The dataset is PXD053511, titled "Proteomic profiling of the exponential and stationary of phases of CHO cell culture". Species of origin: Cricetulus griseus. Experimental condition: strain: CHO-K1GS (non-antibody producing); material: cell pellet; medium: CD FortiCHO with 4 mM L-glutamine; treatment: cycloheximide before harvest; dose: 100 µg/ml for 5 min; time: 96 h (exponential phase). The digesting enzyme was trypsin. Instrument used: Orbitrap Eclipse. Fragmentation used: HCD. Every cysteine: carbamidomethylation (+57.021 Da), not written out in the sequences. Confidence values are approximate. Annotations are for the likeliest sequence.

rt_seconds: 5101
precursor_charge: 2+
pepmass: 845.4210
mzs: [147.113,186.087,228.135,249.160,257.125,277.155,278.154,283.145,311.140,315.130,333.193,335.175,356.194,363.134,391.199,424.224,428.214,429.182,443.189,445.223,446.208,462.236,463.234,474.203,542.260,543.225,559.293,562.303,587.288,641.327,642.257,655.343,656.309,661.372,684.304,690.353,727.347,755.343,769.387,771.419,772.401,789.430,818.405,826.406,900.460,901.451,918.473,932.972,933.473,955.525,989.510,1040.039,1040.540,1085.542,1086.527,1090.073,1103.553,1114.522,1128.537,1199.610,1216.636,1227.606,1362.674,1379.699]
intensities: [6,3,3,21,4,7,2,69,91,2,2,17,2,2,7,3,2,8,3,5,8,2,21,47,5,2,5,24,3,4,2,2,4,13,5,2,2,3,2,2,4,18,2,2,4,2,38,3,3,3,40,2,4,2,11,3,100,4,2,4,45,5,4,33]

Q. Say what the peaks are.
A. y1 = 147.11, internal NA = 186.09, internal IN = 228.14, internal YI-CO = 249.16, internal YI = 277.16, y2 = 278.15, a2 = 283.15, b2 = 311.14, internal NAE = 315.13, y3 = 335.18, internal YIN = 391.20, internal FYI = 424.22, internal INAE = 428.21, internal NAEQ = 443.19, y4-H2O = 445.22, a3 = 446.21, internal YINA = 462.24, y4 = 463.23, b3 = 474.20, a4 = 559.29, y5 = 562.30, b4 = 587.29, y6 = 661.37, b5-NH3 = 684.30, y12++ = 690.35, b6-NH3 = 755.34, y7-NH3 = 772.40, y7 = 789.43, y8-H2O = 900.46, y8-NH3 = 901.45, y8 = 918.47, y9 = 989.51, y10-H2O = 1085.54, y10-NH3 = 1086.53, y10 = 1103.55, b9 = 1128.54, y11-NH3 = 1199.61, y11 = 1216.64, b10 = 1227.61, y12-NH3 = 1362.67, y12 = 1379.70

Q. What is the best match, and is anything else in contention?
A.
1. YFYINAEQVVQGMK - 99%

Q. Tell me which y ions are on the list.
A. y1, y2, y3, y4, y5, y6, y7, y8, y9, y10, y11 and y12.